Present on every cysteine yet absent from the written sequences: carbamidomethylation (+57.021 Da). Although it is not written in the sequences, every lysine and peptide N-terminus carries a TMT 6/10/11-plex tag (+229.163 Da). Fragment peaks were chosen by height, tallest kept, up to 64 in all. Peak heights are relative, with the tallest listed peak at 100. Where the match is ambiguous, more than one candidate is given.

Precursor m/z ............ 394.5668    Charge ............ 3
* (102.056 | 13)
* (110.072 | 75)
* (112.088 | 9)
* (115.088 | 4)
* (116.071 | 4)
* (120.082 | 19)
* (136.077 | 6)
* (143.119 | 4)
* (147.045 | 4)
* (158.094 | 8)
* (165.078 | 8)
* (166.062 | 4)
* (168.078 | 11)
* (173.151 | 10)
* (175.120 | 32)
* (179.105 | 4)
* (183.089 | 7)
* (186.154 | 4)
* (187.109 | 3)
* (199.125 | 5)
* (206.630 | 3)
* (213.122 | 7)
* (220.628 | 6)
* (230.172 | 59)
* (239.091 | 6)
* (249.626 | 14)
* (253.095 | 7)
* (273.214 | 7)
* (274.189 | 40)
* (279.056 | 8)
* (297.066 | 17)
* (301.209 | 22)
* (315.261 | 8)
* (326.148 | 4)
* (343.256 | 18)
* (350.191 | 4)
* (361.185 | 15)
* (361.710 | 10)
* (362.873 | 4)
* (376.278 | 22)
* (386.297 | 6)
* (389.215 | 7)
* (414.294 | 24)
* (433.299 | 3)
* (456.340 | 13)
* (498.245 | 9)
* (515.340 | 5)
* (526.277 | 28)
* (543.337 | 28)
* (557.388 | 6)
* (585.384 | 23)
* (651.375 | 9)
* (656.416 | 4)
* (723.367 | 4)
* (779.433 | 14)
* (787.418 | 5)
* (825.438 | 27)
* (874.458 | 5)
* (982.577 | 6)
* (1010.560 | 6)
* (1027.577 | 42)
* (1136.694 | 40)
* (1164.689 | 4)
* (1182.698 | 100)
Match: AIEIHDVR, probability 99%
Modified residues: only the fixed ones
Chemical formula: C49[13C]4H89N14[15N]O15
Calculated mass: 1180.6767 Da
Explained intensity: 39%
Bonds covered: 7 of 7
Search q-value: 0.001
From protein: ABC transporter ATP-binding protein (H16_A3421, Q0K682)
Taxon: Cupriavidus necator
Residues whose order the peaks leave open: none
Fragment assignments:
* (102.056 | 13) "immonium E"
* (110.072 | 75) "immonium H"
* (112.088 | 9) "immonium R-NH3"
* (115.088 | 4) "?"
* (116.071 | 4) "?"
* (120.082 | 19) "?"
* (136.077 | 6) "?"
* (143.119 | 4) "?"
* (147.045 | 4) "?"
* (158.094 | 8) "y1-NH3"
* (165.078 | 8) "?"
* (166.062 | 4) "?"
* (168.078 | 11) "?"
* (173.151 | 10) "?"
* (175.120 | 32) "y1"
* (179.105 | 4) "?"
* (183.089 | 7) "?"
* (186.154 | 4) "?"
* (187.109 | 3) "?"
* (199.125 | 5) "?"
* (206.630 | 3) "?"
* (213.122 | 7) "?"
* (220.628 | 6) "?"
* (230.172 | 59) "whole tag"
* (239.091 | 6) "?"
* (249.626 | 14) "?"
* (253.095 | 7) "?"
* (273.214 | 7) "a1"
* (274.189 | 40) "y2"
* (279.056 | 8) "?"
* (297.066 | 17) "?"
* (301.209 | 22) "b1"
* (315.261 | 8) "?"
* (326.148 | 4) "?"
* (343.256 | 18) "?"
* (350.191 | 4) "?"
* (361.185 | 15) "?"
* (361.710 | 10) "?"
* (362.873 | 4) "?"
* (376.278 | 22) "?"
* (386.297 | 6) "a2"
* (389.215 | 7) "y3"
* (414.294 | 24) "b2"
* (433.299 | 3) "?"
* (456.340 | 13) "?"
* (498.245 | 9) "?"
* (515.340 | 5) "a3"
* (526.277 | 28) "y4"
* (543.337 | 28) "b3"
* (557.388 | 6) "?"
* (585.384 | 23) "?"
* (651.375 | 9) "?"
* (656.416 | 4) "b4"
* (723.367 | 4) "?"
* (779.433 | 14) "?"
* (787.418 | 5) "?"
* (825.438 | 27) "?"
* (874.458 | 5) "?"
* (982.577 | 6) "?"
* (1010.560 | 6) "?"
* (1027.577 | 42) "?"
* (1136.694 | 40) "?"
* (1164.689 | 4) "?"
* (1182.698 | 100) "?"

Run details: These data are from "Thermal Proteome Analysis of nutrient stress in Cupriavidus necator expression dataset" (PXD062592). The origin of the sample is Cupriavidus necator H16. Sample conditions: strain: H16; material: cells. The protease used was trypsin. Acquired on Q Exactive. Charge deconvolution was applied to those fragments whose charge was readable.